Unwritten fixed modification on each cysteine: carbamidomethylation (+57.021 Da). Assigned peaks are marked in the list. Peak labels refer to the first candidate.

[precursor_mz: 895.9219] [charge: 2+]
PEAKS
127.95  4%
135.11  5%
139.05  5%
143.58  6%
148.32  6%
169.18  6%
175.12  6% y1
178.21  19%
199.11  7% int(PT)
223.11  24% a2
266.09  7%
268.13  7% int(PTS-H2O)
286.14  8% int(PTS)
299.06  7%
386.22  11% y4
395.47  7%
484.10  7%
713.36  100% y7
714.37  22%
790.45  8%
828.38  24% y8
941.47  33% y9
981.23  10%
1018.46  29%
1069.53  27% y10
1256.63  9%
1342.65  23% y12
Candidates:
1) SYPTSWQLDPTEGPGR - 0.90
Modified residues: none
Calculated mass: 1789.8271 Da
Mass error: +1.2 ppm
Backbone bonds with an ion: 7 of 15
Protein match: Lysosomal-trafficking regulator (LOC113497450, A0A7E5VWT8)
Observed mass: 1789.829 Da
Order not fixed by the main ion series: S1-T4, S5-W6, P10-E12, G13-G15

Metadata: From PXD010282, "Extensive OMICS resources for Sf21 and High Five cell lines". The study's record names Spodoptera frugiperda and Trichoplusia ni. Conditions of this sample: strain: High Five; material: cells; extract: tryptic peptides, high pH reversed-phase prefractionated; method: MaxQuant Andromeda peak list, HCD FTMS. Proteins were digested with trypsin. Fragment peaks have been charge-reduced to 1+ wherever their charge could be determined.